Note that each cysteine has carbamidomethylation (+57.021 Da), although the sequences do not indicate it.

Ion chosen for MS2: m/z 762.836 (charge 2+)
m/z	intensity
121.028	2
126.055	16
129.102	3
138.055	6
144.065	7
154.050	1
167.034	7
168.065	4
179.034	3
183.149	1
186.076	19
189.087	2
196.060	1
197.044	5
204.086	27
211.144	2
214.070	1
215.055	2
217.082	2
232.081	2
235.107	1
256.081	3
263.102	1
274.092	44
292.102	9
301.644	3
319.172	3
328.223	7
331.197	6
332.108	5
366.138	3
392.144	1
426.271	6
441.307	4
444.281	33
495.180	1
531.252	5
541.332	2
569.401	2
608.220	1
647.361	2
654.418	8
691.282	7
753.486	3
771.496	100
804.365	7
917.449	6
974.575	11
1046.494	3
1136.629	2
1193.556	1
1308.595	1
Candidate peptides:
- SEDFELLCPDGSR | 90%
Molecular formula: C63H97N17O25S | Calculated mass: 1523.6562 Da | Matched intensity: 11% | Order not shown by the fragments: S1-E2, P9-D10, G11-R13
Fragment annotation:
- 691.282: y6
- 804.365: y7
- 917.449: y8
- 332.108: b3
- 531.252: y5
- 1046.494: y9
- 319.172: y3
- 217.082: b2
- 189.087: a2
- 1308.595: y11
- 1193.556: y10
- 608.220: b5

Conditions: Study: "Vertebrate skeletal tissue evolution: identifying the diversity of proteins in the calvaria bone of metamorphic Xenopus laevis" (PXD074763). This sample is of Xenopus laevis origin. Sample conditions: material: calvaria bone (frontoparietal); time: stage NF60 (metamorphic tadpole). Proteolytic enzyme: trypsin. Instrument used: Q Exactive HF-X. Where isotope peaks gave a fragment's charge, it was converted to its singly charged m/z.